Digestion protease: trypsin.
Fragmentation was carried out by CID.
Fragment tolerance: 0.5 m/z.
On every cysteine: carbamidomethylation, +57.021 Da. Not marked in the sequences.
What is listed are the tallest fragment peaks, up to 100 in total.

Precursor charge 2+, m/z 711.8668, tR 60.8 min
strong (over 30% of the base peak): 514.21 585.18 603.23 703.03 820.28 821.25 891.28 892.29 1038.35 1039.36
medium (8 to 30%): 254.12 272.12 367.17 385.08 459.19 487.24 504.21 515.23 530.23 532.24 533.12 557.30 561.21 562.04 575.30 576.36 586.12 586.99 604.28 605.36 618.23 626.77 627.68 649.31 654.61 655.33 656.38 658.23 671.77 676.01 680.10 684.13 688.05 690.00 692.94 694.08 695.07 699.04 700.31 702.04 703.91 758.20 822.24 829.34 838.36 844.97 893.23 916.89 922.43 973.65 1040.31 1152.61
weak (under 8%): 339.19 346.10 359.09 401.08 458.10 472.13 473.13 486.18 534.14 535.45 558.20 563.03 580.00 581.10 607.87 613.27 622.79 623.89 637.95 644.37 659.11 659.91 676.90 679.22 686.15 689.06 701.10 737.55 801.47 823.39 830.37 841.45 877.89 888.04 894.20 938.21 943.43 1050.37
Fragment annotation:
| m/z | ion |
|---|---|
| 820.28 | y7 |
| 891.28 | y8 +A |
| 1038.35 | y9 +F |
| 576.36 | y10^2+ +I |
| 626.77 | y11^2+ +T |
| 272.12 | b3 +GLT |
| 385.08 | b4 +I |
| 532.24 | b5 +F |
| 603.23 | b6 +A |
| 700.31 | b7 +P |
| 254.12 | b3-H2O |
| 367.17 | b4-H2O |
| 514.21 | b5-H2O |
| 585.18 | b6-H2O |
| 504.21 | a5 |
| 703.03 | precursor-H2O^2+ |
| 515.23 | b5-H2O 13C |
| 533.12 | b5 13C |
| 604.28 | b6 13C |
| 821.25 | y7 13C |
| 1039.36 | y9 13C |
Proposed sequence: GLTIFAPNDEAFK
Est. probability: 95%
Other candidates: none found
Modifications: none
Elemental formula: C66H99N15O20
Calculated monoisotopic mass: 1421.7191 Da
Explained intensity: 48%
Cleavages seen: 6 of 12
Observed mass: 1421.719 Da